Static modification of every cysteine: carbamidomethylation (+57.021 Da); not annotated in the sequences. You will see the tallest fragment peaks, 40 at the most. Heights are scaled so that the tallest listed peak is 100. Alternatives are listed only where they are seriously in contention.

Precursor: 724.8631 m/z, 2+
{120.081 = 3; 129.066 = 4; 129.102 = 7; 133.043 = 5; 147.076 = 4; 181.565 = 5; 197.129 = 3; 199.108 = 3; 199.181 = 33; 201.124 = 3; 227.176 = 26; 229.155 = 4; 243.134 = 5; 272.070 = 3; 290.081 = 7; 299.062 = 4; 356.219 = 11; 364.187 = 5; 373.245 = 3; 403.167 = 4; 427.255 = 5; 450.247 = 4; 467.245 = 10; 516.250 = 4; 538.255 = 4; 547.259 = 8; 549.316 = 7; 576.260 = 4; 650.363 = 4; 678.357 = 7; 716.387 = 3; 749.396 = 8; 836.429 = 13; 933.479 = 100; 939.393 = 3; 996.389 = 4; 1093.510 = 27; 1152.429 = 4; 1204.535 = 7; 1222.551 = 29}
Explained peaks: 450.25 = y4+ | 549.32 = y5+ | 678.36 = y6+ | 749.40 = y7+ | 836.43 = y8+ | 933.48 = y9+ | 467.25 = y9++ | 1093.51 = y10+ | 547.26 = y10++ | 1222.55 = y11+ | 227.18 = b2+ | 356.22 = b3+ | 516.25 = b4+ | 538.26 = y10-H2O++ | 1204.54 = y11-H2O+ | 199.18 = a2+ | 129.07 = GA internal | 243.13 = LE internal | 272.07 = EC-H2O internal | 290.08 = EC internal | 403.17 = LEC internal | 120.08 = Imm-F | 133.04 = Imm-C(cam)
Rank 1: LLECPSAEVRGAF
Reliability: high
Mods: only the fixed ones | Formula: C63H101N17O20S | Calculated mass: 1447.7129 Da | Mass error: -0.9 ppm | Matched intensity: 82% | Backbone bonds with an ion: 8 of 12 | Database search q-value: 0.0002 | Observed mass: 1447.712 Da | Order taken from the database: R10-F13

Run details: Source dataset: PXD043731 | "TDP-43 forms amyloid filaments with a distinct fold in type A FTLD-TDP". The sample was taken from Homo sapiens. For digestion, chymotrypsin was used. Acquisition details: instrument Orbitrap Eclipse, fragmentation HCD.